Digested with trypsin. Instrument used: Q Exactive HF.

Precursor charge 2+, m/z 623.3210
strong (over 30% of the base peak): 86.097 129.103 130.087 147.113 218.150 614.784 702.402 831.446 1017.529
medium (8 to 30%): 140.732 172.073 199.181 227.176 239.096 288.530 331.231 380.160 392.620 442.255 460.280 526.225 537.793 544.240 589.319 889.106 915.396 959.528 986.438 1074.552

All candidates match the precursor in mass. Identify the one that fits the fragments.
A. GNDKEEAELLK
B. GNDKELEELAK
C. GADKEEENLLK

Answer: B

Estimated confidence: confident, 99%
Identified fragments:
147.113 y1
218.150 y2
331.231 y3
460.280 y4
589.319 y5
702.402 y6
831.446 y7
959.528 y8
1074.552 y9
537.793 y9++
172.073 b2
544.240 b5
915.396 b8
129.103 y1-H2O
130.087 y1-NH3
526.225 b5-H2O
86.097 immonium L/I